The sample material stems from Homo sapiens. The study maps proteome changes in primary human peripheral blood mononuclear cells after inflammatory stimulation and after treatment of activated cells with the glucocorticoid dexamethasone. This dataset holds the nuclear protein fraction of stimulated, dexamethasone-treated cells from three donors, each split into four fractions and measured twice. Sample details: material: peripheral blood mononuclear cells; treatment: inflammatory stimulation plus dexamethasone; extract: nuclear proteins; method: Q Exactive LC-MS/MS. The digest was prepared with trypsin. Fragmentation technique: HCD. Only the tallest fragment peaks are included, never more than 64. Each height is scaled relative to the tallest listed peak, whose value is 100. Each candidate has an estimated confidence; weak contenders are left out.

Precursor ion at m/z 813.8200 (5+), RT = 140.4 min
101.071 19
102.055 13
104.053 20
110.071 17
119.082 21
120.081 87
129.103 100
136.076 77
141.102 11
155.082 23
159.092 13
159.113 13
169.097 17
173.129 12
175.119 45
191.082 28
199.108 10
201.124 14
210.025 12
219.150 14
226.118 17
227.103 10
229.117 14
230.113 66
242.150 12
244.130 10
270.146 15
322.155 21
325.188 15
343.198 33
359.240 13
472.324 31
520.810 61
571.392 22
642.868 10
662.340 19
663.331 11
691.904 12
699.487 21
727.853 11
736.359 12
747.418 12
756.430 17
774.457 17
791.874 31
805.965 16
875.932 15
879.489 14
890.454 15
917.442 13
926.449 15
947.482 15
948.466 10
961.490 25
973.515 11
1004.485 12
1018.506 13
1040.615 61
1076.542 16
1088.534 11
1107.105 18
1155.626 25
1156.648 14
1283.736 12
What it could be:
#1 TQLYDKQREEYQPATPGLGMFVEVKDPEDKVILAR via the M+1 peak, probability 90%
Mods: none
Source protein: Transmembrane emp24 domain-containing protein 9 (TMED9, Q9BVK6)
Location: 66-100
Organism: Homo sapiens
Assigned peaks:
120.081	immonium F
136.076	immonium Y
230.113	b2
1040.615	y9
520.810	y9(2+)
175.119	y1
343.198	b3
791.874	b12(2+)
472.324	y4
1155.626	y10
155.082	int PG
571.392	y5
699.487	y6
104.053	immonium M
101.071	immonium Q
1107.105	y20(2+)
226.118	int QP
756.430	y13(2+)
169.097	int PA
805.965	y14(2+)
875.932	b14(2+)
926.449	b15(2+)
325.188	b3-18
270.146	int PAT
879.489	y15(2+)
229.117	int VE
201.124	int VE-28
102.055	immonium E
917.442	b15-18(2+)
359.240	y3
691.904	y12(2+)
1283.736	y11
747.418	y13-18(2+)
242.150	int QL
1088.534	b19(2+)
973.515	y17(2+)
141.102	int PA-28
727.853	b11(2+)
199.108	int TP
227.103	int PE
244.130	int DK